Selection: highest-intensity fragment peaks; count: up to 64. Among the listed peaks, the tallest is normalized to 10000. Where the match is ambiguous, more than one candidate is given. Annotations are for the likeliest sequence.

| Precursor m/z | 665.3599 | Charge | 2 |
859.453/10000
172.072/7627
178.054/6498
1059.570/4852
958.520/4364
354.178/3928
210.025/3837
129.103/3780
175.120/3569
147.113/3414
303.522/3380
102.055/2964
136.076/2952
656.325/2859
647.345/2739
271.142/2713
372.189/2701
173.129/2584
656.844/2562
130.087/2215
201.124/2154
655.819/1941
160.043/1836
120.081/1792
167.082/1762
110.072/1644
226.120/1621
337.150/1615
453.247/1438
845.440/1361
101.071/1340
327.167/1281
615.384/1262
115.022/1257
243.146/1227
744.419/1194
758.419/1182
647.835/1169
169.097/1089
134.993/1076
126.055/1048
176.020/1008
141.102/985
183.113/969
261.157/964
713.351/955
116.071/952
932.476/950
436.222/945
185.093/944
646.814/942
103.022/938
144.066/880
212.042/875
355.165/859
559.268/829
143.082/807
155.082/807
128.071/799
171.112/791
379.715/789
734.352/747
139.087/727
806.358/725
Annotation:
- 147.113: y1 +K
- 615.384: y6
- 859.453: y8 +DE
- 958.520: y9 +V
- 1059.570: y10 +T
- 172.072: b2 +GN
- 271.142: b3 +V
- 372.189: b4 +T
- 129.103: y1-H2O
- 130.087: y1-NH3
- 354.178: b4-H2O
- 355.165: b4-NH3
- 453.247: b5-H2O
- 243.146: a3
- 656.844: precursor-NH3^2
- 102.055: immonium E
Proposed peptides:
#1 GNVTVDEVNAALK [99%]
Monoisotopic mass: 1328.6936 Da
Precursor error: +8.8 ppm
Explained intensity: 43%
Bonds covered: 6 of 12
From protein: Glyceraldehyde-3-phosphate dehydrogenase (gap, A0ABT6TRD7)
Position in protein: 250-262
Order not fixed by the main ion series: G1-N2, D6-E7, V8-L12

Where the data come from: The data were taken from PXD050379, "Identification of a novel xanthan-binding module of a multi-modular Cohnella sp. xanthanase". Source organism: Cohnella sp. The proteins underwent trypsin digestion. Acquired on Q Exactive HF with HCD.